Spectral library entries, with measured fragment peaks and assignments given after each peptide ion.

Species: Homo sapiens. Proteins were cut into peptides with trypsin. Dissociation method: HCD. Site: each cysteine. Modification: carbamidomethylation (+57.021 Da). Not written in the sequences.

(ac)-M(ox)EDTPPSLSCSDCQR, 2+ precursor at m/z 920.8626
175.118 20 y1
190.053 143 b1
196.916 16
217.080 19 int. DT
223.092 31
223.557 15
272.123 18
282.144 29 int. PPS
328.113 90 int. EDT-H2O
346.124 71 int. EDT
377.218 64
463.203 21 y3
535.170 141 b4
575.316 18
605.247 39 y10++
653.779 999 y11++
714.137 21
718.419 26
765.426 24
825.295 26 y6
868.377 27
889.431 25
889.901 34
900.390 72
903.390 21
912.328 195 y7
914.311 23
1025.408 67 y8
1209.490 99 y10
1306.548 311 y11
Chance of being right: 99%

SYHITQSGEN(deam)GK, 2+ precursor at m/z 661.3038
110.072 806 Imm-H
115.087 56
129.102 657 y1-H2O
130.086 247 y1-NH3
136.076 647 Imm-Y
147.113 576 y1
159.092 140
166.061 57
175.119 228
186.123 71 y2-H2O
189.070 81
193.756 420
204.134 483 y2
214.155 52
223.108 321 a2
223.155 228 int. HI-CO
228.135 599
230.114 49 int. TQ
232.166 50
251.150 264 int. HI
261.156 54
292.165 54
299.138 80
302.719 52
306.160 56
310.176 885
315.166 170
319.161 192 y3
324.137 53
327.203 535
330.113 65
335.175 577
352.133 999
370.151 272 b3-H2O
388.136 55
388.162 803 b3
402.235 70
412.219 309
430.230 200 int. ITQS
434.243 377
448.201 62 y4
458.247 69
473.240 205
487.201 270
501.245 173 b4
511.287 53
515.199 60
529.297 74
530.260 68
536.257 640 y10++
548.810 266
584.280 50 b5-H2O
592.256 192 y6
618.291 58
643.292 145
645.301 77
652.298 85 precursor-H2O++
714.378 54
720.314 72 y7
758.337 146
821.364 836 y8
934.448 551 y9
1005.483 59
1071.503 181 y10
Chance of being right: 99%

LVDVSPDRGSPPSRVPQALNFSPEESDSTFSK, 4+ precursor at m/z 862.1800
120.082 366 Imm-F
185.166 513 a2
199.109 41 int. PE-CO
213.161 292 b2
227.104 97 int. PE
234.146 76 y2
262.120 72 int. NF
328.189 202 b3
381.215 42 y3
399.264 39
554.747 39 y10-H2O++
555.247 40 y10-NH3++
563.753 815 y10++
569.300 126 y5
607.269 98 y11++
620.333 40 b18+++
745.060 139 b21+++
745.402 209
768.406 79
771.355 139 y7
774.409 76
823.927 60
830.938 80
857.675 39 precursor-H2O++++
857.926 140 precursor-NH3++++
858.180 83 precursor-NH3++++ isotope
880.465 103
900.403 177 y8
901.392 120
903.966 37
916.000 91
929.999 324 b18++
937.488 271
947.495 66
972.536 82
978.159 38 y27+++
978.484 102 y27+++ isotope
986.543 384 b19++
988.024 40
997.020 116
1005.532 66
1007.164 149 y28+++
1011.508 81
1026.532 69 b10
1029.423 127
1030.456 81
1040.178 90 y29+++
1043.563 789 b20++
1045.545 40
1046.029 65
1054.536 131
1072.515 65
1078.524 610 y30+++
1103.104 100
1111.553 74 y31+++
1117.096 188 b21++
1126.499 999 y10
1138.108 41
1146.109 36
1147.121 137
1151.611 125 b22-H2O++
1160.617 412 b22++
1213.527 198 y11
1360.604 79 y12
Chance of being right: 99%